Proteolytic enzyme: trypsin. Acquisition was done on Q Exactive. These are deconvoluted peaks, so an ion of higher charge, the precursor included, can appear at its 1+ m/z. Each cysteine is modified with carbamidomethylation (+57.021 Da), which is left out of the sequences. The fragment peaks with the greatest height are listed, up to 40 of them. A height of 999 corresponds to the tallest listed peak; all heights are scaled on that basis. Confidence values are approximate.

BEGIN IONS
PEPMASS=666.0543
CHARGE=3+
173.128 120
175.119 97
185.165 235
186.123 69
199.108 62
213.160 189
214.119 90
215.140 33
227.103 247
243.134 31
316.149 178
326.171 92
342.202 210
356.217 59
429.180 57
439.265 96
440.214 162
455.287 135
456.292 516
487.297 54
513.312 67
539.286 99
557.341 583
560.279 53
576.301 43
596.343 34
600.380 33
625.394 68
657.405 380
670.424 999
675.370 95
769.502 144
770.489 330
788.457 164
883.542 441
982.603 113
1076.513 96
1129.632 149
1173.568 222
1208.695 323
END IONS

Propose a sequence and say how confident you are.
  LVELLGYPEVNVLTPALR 99%

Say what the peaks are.
y1 = 175.119, a2 = 185.165, internal-VN-CO = 186.123, internal-TP = 199.108, b2 = 213.160, internal-VN = 214.119, internal-LT = 215.140, internal-PE = 227.103, internal-EL = 243.134, internal-PEV = 326.171, b3 = 342.202, internal-ELL = 356.217, y4-NH3 = 439.265, internal-PEVN = 440.214, b4 = 455.287, y4 = 456.292, internal-PEVNV = 539.286, y5 = 557.341, y11-NH3^2+ = 596.343, b6 = 625.394, y6 = 670.424, y7 = 769.502, b7 = 788.457, y8 = 883.542, y9 = 982.603, y11 = 1208.695

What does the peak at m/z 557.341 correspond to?
m/z 557.341 is assigned as y5, that is, the last 5 residues (TPALR), charge 1+.

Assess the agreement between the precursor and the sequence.
The calculated m/z equals 666.0541; accordingly, the error equals +0.3 ppm.

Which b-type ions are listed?
b2, b3, b4, b6 and b7.